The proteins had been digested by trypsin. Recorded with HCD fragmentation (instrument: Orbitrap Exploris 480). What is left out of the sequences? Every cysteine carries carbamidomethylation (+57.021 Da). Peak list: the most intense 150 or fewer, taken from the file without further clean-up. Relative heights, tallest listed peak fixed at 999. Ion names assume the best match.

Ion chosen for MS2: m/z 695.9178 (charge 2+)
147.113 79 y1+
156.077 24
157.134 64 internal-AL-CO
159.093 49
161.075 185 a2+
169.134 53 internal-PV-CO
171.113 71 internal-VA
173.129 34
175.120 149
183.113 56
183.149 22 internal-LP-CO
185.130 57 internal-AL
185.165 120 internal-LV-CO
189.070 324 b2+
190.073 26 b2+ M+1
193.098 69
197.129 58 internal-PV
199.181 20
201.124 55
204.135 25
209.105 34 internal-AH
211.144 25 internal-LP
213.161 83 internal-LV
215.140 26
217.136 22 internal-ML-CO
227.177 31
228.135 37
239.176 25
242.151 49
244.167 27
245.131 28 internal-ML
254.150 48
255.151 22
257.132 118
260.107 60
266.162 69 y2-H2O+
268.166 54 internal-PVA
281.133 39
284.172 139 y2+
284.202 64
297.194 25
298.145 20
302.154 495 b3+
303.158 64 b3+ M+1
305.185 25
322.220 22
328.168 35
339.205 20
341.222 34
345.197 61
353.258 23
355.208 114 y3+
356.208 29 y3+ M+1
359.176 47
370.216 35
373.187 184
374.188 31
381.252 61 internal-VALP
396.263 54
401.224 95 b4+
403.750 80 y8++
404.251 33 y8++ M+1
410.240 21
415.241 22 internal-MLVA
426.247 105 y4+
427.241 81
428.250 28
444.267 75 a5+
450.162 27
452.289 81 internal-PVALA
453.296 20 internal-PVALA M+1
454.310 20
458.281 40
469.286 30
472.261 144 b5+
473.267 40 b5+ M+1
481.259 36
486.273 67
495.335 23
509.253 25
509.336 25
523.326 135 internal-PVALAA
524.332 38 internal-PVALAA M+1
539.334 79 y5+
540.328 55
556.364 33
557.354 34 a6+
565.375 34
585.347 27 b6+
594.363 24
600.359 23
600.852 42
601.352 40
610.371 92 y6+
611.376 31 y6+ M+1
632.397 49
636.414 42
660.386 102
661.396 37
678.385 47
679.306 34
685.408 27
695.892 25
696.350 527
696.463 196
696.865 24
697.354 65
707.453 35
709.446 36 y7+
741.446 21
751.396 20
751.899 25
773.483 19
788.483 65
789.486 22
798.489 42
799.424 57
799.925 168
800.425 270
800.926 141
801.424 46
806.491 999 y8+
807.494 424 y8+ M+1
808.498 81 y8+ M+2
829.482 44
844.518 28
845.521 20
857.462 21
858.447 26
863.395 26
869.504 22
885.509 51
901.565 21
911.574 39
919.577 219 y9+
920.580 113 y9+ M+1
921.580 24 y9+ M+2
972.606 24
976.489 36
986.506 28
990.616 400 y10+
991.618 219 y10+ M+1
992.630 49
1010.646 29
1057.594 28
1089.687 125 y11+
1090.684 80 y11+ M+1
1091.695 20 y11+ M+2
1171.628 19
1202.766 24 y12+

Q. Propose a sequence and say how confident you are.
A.
- GMLVALPVALAAHK (0.99)

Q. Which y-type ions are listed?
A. y1, y2, y3, y4, y5, y6, y7, y8, y9, y10, y11 and y12.

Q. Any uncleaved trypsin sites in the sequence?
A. No missed cleavages.

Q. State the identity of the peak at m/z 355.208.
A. What appears at m/z 355.208 is y3+, namely the last 3 residues (AHK), charge 1+.

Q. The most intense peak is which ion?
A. You are looking at y8+ at m/z 806.491, which corresponds to the last 8 residues (PVALAAHK), charge 1+.